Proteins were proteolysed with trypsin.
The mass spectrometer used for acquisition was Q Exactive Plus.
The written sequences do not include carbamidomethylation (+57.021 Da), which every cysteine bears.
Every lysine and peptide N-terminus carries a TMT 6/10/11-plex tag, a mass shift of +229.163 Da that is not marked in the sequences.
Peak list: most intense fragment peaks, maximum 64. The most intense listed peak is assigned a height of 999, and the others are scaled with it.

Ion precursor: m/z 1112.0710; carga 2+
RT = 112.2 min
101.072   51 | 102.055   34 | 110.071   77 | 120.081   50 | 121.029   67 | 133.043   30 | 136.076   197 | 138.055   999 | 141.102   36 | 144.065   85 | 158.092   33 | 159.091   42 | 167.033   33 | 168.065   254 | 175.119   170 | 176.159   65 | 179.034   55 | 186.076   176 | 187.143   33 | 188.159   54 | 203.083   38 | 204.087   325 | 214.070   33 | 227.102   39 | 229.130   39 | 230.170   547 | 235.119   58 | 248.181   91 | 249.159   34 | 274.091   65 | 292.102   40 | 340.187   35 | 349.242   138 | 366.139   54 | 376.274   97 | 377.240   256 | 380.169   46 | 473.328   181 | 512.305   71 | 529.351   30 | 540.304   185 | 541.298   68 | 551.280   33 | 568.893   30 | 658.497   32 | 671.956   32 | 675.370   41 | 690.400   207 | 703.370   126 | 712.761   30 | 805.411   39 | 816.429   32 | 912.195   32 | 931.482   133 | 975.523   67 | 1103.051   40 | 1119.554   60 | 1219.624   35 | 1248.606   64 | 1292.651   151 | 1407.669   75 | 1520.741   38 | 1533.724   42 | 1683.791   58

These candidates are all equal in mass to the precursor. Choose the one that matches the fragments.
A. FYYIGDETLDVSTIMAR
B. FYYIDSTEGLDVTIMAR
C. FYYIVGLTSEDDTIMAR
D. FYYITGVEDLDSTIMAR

B (FYYIDSTEGLDVTIMAR).

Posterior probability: 0.99
Fragment ions: 102.055 imm(E), 120.081 imm(F), 136.076 imm(Y), 158.092 y1-17, 175.119 y1, 229.130 y2-17, 230.170 cleaved tag, 349.242 a1, 377.240 b1, 512.305 a2, 540.304 b2, 675.370 a3, 690.400 y6, 703.370 b3, 805.411 y7, 931.482 b5, 975.523 y9, 1103.051 parent-18(2+), 1119.554 b7, 1248.606 b8, 1292.651 y12, 1407.669 y13, 1520.741 y14, 1533.724 b11